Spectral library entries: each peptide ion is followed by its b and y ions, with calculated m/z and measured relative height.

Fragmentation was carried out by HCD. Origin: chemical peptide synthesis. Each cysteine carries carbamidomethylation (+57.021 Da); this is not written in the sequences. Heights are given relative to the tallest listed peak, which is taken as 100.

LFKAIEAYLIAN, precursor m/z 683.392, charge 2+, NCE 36
mz 133.061, abundance 100, annotation y1
mz 204.098, abundance 72, annotation y2
mz 261.160, abundance 5, annotation b2
mz 317.182, abundance 7, annotation y3
mz 389.255, abundance 8, annotation b3
mz 460.292, abundance 26, annotation b4
mz 573.376, abundance 19, annotation b5
mz 702.419, abundance 14, annotation b6
mz 773.456, abundance 45, annotation b7
mz 936.519, abundance 82, annotation b8
mz 1049.603, abundance 42, annotation b9

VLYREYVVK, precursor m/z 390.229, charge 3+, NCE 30
mz 147.113, abundance 100, annotation y1
mz 173.128, abundance 32, annotation y3++
mz 213.160, abundance 12, annotation b2
mz 246.181, abundance 43, annotation y2
mz 345.250, abundance 2, annotation y3
mz 397.232, abundance 3, annotation y6++
mz 412.719, abundance 2, annotation b6++
mz 478.764, abundance 93, annotation y7++
mz 508.313, abundance 2, annotation y4
mz 535.306, abundance 86, annotation y8++
mz 637.356, abundance 2, annotation y5
mz 824.430, abundance 88, annotation b6
mz 923.499, abundance 43, annotation b7

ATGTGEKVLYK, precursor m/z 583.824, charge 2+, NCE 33
mz 147.113, abundance 81, annotation y1
mz 173.092, abundance 53, annotation b2
mz 310.176, abundance 64, annotation y2
mz 423.260, abundance 17, annotation y3
mz 469.271, abundance 28, annotation y8++
mz 497.782, abundance 75, annotation y9++
mz 522.329, abundance 15, annotation y4
mz 548.306, abundance 100, annotation y10++
mz 744.389, abundance 17, annotation b8
mz 836.488, abundance 50, annotation y7
mz 857.473, abundance 23, annotation b9
mz 937.535, abundance 20, annotation y8
mz 994.557, abundance 79, annotation y9

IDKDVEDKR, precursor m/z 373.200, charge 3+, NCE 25
mz 175.119, abundance 24, annotation y1
mz 209.624, abundance 5, annotation y3++
mz 229.118, abundance 20, annotation b2
mz 303.214, abundance 23, annotation y2
mz 418.241, abundance 10, annotation y3
mz 445.241, abundance 20, annotation y7++
mz 472.240, abundance 5, annotation b4
mz 502.754, abundance 100, annotation y8++
mz 547.283, abundance 8, annotation y4
mz 646.352, abundance 4, annotation y5
mz 761.379, abundance 14, annotation y6

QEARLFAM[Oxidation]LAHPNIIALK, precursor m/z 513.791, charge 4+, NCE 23
mz 147.113, abundance 12, annotation y1
mz 258.108, abundance 3, annotation b2
mz 329.146, abundance 15, annotation b3
mz 331.234, abundance 6, annotation y3
mz 384.753, abundance 60, annotation y7++
mz 412.909, abundance 2, annotation y11+++
mz 436.588, abundance 22, annotation y12+++
mz 444.318, abundance 3, annotation y4
mz 453.282, abundance 5, annotation y8++
mz 485.611, abundance 6, annotation y13+++
mz 488.801, abundance 14, annotation y9++
mz 545.343, abundance 29, annotation y10++
mz 575.340, abundance 10, annotation y15+++
mz 598.322, abundance 3, annotation b16+++
mz 598.331, abundance 3, annotation b5
mz 599.019, abundance 40, annotation y16+++
mz 618.860, abundance 57, annotation y11++
mz 642.033, abundance 18, annotation y17+++
mz 642.830, abundance 10, annotation b11++
mz 654.379, abundance 100, annotation y12++
mz 727.913, abundance 14, annotation y13++
mz 768.498, abundance 14, annotation y7
mz 784.455, abundance 5, annotation y14++
mz 896.980, abundance 6, annotation b16++

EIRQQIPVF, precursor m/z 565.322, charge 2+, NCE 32
mz 166.086, abundance 17, annotation y1
mz 243.134, abundance 2, annotation b2
mz 265.155, abundance 7, annotation y2
mz 328.180, abundance 10, annotation b5++
mz 362.207, abundance 41, annotation y3
mz 384.722, abundance 6, annotation b6++
mz 399.235, abundance 2, annotation b3
mz 433.248, abundance 11, annotation b7++
mz 475.292, abundance 1, annotation y4
mz 527.294, abundance 3, annotation b4
mz 655.352, abundance 47, annotation b5
mz 768.436, abundance 100, annotation b6
mz 865.489, abundance 1, annotation b7
mz 887.510, abundance 2, annotation y7
mz 964.557, abundance 16, annotation b8

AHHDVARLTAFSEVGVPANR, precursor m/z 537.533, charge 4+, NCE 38
mz 175.119, abundance 14, annotation y1
mz 209.103, abundance 41, annotation b2
mz 211.103, abundance 1, annotation b6+++
mz 229.130, abundance 27, annotation y4++
mz 289.162, abundance 4, annotation y2
mz 346.162, abundance 6, annotation b3
mz 360.199, abundance 16, annotation y3
mz 457.252, abundance 100, annotation y4
mz 461.189, abundance 5, annotation b4
mz 501.267, abundance 6, annotation b9++
mz 506.279, abundance 6, annotation y14+++
mz 536.786, abundance 12, annotation b10++
mz 556.320, abundance 5, annotation y5
mz 610.320, abundance 10, annotation b11++
mz 613.342, abundance 26, annotation y6
mz 653.836, abundance 9, annotation b12++
mz 712.410, abundance 4, annotation y7
mz 718.357, abundance 18, annotation b13++
mz 1072.565, abundance 5, annotation b10
mz 1435.708, abundance 1, annotation b13

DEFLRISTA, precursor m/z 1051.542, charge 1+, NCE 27
mz 392.145, abundance 13, annotation b3
mz 661.330, abundance 18, annotation b5
mz 774.414, abundance 7, annotation b6
mz 807.472, abundance 32, annotation y7
mz 936.515, abundance 100, annotation y8
mz 962.494, abundance 12, annotation b8

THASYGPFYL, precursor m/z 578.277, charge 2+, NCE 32
mz 132.102, abundance 16, annotation y1
mz 239.114, abundance 16, annotation b2
mz 295.165, abundance 44, annotation y2
mz 309.138, abundance 2, annotation b6++
mz 310.151, abundance 16, annotation b3
mz 357.664, abundance 15, annotation b7++
mz 397.183, abundance 10, annotation b4
mz 431.198, abundance 3, annotation b8++
mz 539.286, abundance 2, annotation y4
mz 560.246, abundance 12, annotation b5
mz 617.268, abundance 100, annotation b6
mz 714.321, abundance 7, annotation b7
mz 861.389, abundance 85, annotation b8
mz 1024.452, abundance 8, annotation b9

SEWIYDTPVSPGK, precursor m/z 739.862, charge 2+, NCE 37
mz 147.113, abundance 10, annotation y1
mz 204.134, abundance 17, annotation y2
mz 217.082, abundance 35, annotation b2
mz 301.187, abundance 100, annotation y3
mz 388.219, abundance 58, annotation y4
mz 403.161, abundance 47, annotation b3
mz 487.287, abundance 2, annotation y5
mz 516.245, abundance 6, annotation b4
mz 584.340, abundance 42, annotation y6
mz 679.309, abundance 1, annotation b5
mz 685.388, abundance 22, annotation y7
mz 800.415, abundance 13, annotation y8
mz 963.478, abundance 30, annotation y9
mz 1076.562, abundance 8, annotation y10
mz 1262.642, abundance 1, annotation y11